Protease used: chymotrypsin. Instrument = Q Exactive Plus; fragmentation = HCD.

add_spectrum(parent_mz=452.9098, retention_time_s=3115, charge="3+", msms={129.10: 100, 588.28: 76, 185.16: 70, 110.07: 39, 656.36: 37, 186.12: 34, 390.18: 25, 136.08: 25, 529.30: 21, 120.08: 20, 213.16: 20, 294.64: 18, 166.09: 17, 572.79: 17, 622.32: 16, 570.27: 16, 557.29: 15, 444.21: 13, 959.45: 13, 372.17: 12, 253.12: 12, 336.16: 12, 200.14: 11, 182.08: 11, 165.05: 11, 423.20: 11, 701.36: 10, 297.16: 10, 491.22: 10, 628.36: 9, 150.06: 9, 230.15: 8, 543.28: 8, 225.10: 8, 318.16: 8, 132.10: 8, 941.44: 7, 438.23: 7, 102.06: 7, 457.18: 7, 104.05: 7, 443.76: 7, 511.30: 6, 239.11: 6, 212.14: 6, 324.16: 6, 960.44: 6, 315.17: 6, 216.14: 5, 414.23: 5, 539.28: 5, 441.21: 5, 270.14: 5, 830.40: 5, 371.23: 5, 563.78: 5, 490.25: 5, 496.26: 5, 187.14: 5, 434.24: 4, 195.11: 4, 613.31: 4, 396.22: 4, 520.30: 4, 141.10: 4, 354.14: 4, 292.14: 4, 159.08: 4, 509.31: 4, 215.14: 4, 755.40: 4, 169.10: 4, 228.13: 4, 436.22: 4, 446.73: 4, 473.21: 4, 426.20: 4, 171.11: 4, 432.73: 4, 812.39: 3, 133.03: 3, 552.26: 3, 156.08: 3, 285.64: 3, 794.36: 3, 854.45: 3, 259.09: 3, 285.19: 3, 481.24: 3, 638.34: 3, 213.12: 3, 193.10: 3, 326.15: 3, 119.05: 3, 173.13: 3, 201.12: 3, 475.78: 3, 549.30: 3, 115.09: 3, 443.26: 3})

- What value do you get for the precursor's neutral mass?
  1355.708 Da, which is the difference m/z − 1.00728 multiplied by 3.

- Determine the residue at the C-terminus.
  F (phenylalanine).

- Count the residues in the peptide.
  The peptide has 12 residues.

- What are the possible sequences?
  IVGKEEIPTHSF
Chance of being right: 99%

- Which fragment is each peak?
  102.06: imm. E
110.07: imm. H
120.08: imm. F
166.09: y1
185.16: a2
186.12: internal-GK
213.16: b2
225.10: internal-HS
239.11: internal-TH
253.12: y2
259.09: internal-EE
285.19: internal-VGK
285.64: y5-H2O^2
294.64: y5^2
297.16: internal-GKE-H2O
315.17: internal-GKE
318.16: internal-PTH-H2O
326.15: internal-THS
336.16: internal-PTH
372.17: y3-H2O
390.18: y3
414.23: internal-VGKE
423.20: internal-PTHS
444.21: internal-GKEE
473.21: y4-H2O
491.22: y4
509.31: b5-H2O
563.78: y10-H2O^2
570.27: y5-H2O
572.79: y10^2
588.28: y5
613.31: y11-H2O^2
622.32: y11^2
628.36: a6
638.34: b6-H2O
656.36: b6
701.36: y6
812.39: y7-H2O
830.40: y7
941.44: y8-H2O
959.45: y8

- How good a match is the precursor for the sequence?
  Error in ppm: -0.7 (calculated m/z 452.9101).

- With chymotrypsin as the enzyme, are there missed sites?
  None.

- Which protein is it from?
  Transmembrane protein 135 (TMEM135, Q86UB9), residues 186 to 197.

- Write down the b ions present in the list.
  b2 and b6.